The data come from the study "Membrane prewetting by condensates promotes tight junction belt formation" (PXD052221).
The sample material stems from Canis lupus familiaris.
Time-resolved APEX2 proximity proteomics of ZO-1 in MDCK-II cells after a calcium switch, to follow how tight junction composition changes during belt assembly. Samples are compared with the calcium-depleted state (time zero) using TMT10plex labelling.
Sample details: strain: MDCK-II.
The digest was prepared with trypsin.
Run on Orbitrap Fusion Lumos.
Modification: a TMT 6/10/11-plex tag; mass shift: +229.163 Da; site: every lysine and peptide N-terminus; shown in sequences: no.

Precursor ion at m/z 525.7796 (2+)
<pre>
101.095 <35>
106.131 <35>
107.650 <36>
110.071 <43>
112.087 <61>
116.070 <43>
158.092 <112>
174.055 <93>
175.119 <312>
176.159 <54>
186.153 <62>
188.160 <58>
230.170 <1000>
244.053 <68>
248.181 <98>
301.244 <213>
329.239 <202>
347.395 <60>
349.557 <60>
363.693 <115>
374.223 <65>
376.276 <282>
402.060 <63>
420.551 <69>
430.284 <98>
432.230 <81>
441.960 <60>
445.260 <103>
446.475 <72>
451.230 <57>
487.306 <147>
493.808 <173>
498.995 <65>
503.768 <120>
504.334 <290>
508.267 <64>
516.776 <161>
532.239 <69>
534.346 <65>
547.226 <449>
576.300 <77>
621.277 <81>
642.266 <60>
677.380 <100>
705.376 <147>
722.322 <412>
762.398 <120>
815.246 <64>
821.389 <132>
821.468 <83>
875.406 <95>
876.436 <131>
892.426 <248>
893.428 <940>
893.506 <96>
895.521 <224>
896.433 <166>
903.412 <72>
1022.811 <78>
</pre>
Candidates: {"VTGW[+31.9898]GNR": "probable, 90%"}
Mods: dioxidation on W4 | Theoretical neutral mass: 1049.5457 Da | Cleavages seen: 6 of 6 | From protein: Prothrombin (F2, P00735) | Taxon: Bos taurus | Observed mass: 1049.545 Da
Fragment assignments:
- 112.087: immonium R-NH3
- 158.092: y(1)-NH3
- 175.119: y(1)
- 230.170: cleaved tag
- 301.244: a(1)
- 329.239: b(1)
- 430.284: b(2)
- 487.306: b(3)
- 516.776: p-H2O++
- 547.226: y(4)-NH3
- 621.277: y(5)
- 677.380: a(4)
- 705.376: b(4)
- 722.322: y(6)
- 762.398: b(5)
- 876.436: b(6)